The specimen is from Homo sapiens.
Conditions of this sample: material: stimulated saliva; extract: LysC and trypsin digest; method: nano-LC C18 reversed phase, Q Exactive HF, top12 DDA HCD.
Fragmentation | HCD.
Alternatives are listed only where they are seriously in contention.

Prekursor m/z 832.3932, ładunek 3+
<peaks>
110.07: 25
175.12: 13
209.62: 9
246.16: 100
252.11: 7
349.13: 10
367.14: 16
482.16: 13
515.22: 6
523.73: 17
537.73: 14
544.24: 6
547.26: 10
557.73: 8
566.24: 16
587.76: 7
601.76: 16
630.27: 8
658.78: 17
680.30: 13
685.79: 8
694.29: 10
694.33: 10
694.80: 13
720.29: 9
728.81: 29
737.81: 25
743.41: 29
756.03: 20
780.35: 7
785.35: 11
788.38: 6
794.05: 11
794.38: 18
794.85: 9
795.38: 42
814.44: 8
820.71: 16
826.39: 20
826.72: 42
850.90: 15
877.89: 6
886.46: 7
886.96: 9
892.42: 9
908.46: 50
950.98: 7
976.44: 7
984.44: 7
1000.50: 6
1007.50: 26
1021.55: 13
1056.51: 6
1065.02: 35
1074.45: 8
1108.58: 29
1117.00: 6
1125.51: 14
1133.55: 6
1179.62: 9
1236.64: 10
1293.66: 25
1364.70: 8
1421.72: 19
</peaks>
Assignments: y(1) = 175.12, y(2) = 246.16, y(4) = 547.26, y(5) = 694.33, y(6) = 795.38, y(7) = 908.46, y(8) = 1021.55, y(9) = 1108.58, y(10) = 1179.62, y(11) = 1236.64, y(12) = 1293.66, y(13) = 1364.70, y(14) = 1421.72, y(17)^2 = 886.46, y(19)^2 = 1007.50, y(20)^2 = 1065.02, y(21)^2 = 1133.55, y(21)^3 = 756.03, y(22)^3 = 794.05, b(3) = 367.14, b(4) = 482.16, b(9) = 1074.45, b(9)^2 = 537.73, b(10)^2 = 566.24, b(11)^2 = 601.76, b(12)^2 = 630.27, b(13)^2 = 658.78, b(14)^2 = 694.29, b(15)^2 = 737.81, b(17)^2 = 850.90, b(21)^2 = 1125.51, y(20)-NH3^2 = 1056.51, b(3)-H2O = 349.13, b(10)-NH3^2 = 557.73, b(14)-NH3^2 = 685.79, b(15)-H2O^2 = 728.81, b(16)-H2O^2 = 785.35, b(18)-H2O^2 = 892.42, b(21)-NH3^2 = 1117.00, precursor-H2O^3 = 826.39, precursor-NH3^3 = 826.72, int NH = 252.11, immonium H = 110.07, b(14)^2 iso1 = 694.80, y(22)^3 iso1 = 794.38
Sequences that fit:
  DNHDNQRGHGAGGASILTFWDAR: confident, 99%
Calculated monoisotopic mass: 2494.1486 Da
Intensity explained: 82%
Cleavages seen: 18 of 22
Neutral mass: 2494.158 Da
Order not shown by the fragments: N5-Q6, R7-H9, W20-D21